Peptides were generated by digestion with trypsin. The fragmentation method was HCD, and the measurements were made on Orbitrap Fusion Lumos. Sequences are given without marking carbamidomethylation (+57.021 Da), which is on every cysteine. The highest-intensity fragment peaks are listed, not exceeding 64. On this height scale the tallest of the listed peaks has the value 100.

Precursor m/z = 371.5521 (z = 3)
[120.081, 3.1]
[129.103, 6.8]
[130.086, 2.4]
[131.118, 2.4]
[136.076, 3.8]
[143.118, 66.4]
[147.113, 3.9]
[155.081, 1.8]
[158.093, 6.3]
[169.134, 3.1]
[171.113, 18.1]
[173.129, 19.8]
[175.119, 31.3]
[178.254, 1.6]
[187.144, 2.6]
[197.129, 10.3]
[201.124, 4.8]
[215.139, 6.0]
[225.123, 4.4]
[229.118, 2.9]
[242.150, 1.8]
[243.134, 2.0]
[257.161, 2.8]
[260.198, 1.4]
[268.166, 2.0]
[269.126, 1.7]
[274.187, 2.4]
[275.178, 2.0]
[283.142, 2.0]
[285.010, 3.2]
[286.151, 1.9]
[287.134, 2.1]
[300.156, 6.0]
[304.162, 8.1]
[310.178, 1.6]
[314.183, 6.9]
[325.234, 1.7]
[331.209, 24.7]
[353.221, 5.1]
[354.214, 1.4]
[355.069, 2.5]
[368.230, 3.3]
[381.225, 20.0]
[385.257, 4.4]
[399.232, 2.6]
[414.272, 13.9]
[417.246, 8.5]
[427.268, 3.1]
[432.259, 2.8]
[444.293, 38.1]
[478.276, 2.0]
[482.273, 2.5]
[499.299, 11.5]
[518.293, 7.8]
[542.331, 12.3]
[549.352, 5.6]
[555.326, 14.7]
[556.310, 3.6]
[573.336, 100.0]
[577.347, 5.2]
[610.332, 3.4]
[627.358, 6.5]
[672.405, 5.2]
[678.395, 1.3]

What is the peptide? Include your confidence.
1. ELRPVTIER (0.99)

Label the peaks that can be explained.
y(1) at 175.119 | b(3)-H2O at 381.225 | y(3) at 417.246 | y(2) at 304.162 | y(4) at 518.293 | y(1)-NH3 at 158.093 | a(2) at 215.139 | b(5)-H2O at 577.347 | b(2)-H2O at 225.123 | b(3) at 399.232 | y(2)-NH3 at 287.134 | b(4)-H2O at 478.276 | b(2) at 243.134 | y(2)-H2O at 286.151 | b(6)-H2O at 678.395

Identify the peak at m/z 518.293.
You are looking at y(4) at m/z 518.293, which corresponds to the last 4 residues (TIER), charge 1+.

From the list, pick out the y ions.
y1, y2, y3 and y4.